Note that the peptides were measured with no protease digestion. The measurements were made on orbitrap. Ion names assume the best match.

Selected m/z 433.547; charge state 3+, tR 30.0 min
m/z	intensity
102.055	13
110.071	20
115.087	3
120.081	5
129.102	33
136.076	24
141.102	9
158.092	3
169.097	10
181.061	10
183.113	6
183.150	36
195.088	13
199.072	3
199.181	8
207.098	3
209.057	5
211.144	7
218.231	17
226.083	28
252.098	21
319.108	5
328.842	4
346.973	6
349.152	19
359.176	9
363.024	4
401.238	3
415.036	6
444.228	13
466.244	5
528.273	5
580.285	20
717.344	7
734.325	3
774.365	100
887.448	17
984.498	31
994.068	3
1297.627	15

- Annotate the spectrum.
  {"466.24": "y3 +RQY", "580.29": "y4 +N", "717.34": "y5 +H", "359.18": "y5++", "774.37": "y6 +G", "887.45": "y7 +I", "444.23": "y7++", "984.50": "y8 +P", "528.27": "y9++ +A", "226.08": "b2-H2O", "102.06": "a1", "141.10": "internal AP-CO", "169.10": "internal AP", "183.15": "internal PI-CO", "195.09": "internal GH", "211.14": "internal PI", "110.07": "H immonium", "136.08": "Y immonium"}

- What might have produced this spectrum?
  ENAPIGHNRQY
Conf.: firm
Alternative assignments: none

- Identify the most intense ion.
  Peak at m/z 774.365, assigned y6: the last 6 residues (GHNRQY), charge 1+.

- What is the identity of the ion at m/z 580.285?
  Identity of m/z 580.285: y4 - the last 4 residues (NRQY), charge 1+.

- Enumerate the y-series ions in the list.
  y3, y4, y5, y6, y7, y8 and y9.

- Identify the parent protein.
  5,6-dihydroxyindole-2-carboxylic acid oxidase (TYRP1, P17643), residues 428 to 438.